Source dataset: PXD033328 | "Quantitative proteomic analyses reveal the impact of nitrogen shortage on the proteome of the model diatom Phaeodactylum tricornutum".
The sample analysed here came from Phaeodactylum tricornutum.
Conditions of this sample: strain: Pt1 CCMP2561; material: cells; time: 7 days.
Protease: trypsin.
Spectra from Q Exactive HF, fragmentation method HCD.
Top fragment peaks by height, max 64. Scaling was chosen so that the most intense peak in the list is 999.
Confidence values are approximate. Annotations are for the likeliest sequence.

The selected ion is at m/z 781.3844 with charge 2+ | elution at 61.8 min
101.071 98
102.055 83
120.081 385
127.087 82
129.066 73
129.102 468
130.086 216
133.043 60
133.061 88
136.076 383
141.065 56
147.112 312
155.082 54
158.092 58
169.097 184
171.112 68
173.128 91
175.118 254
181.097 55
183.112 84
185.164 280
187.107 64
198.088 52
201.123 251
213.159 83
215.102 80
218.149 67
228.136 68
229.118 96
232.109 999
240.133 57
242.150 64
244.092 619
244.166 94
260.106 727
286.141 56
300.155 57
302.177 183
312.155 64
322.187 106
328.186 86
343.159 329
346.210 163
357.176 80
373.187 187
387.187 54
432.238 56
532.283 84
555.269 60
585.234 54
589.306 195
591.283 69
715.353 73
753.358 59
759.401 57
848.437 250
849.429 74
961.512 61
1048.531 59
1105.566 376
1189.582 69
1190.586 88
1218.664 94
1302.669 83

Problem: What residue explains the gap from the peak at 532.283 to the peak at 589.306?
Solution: Delta = 57.023; match: glycine (G) (residue mass 57.021).

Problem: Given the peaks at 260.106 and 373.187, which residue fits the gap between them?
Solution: The match is leucine or isoleucine (L/I): gap 113.081, residue mass 113.084.

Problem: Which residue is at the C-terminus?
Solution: Lysine (K).

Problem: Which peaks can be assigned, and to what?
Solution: 147.112: y1 +K | 218.149: y2 +A | 346.210: y4 +GA | 532.283: y5 +W | 589.306: y6 +G | 759.401: y8 +GI | 1189.582: y12 | 1302.669: y13 +I | 260.106: b2 +C[+57.0215]V | 373.187: b3 +I | 129.102: y1-H2O | 130.086: y1-NH3 | 201.123: y2-NH3 | 133.043: a1 | 232.109: a2 | 228.136: internal GIG | 102.055: E immonium | 1190.586: y12 M+1

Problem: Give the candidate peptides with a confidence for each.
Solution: C[+57.0215]VIVEDSGIGWGAAK
P(correct): 0.99

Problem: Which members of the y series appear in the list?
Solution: y1, y2, y4, y5, y6, y8, y12 and y13.

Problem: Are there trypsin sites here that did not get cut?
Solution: There are none.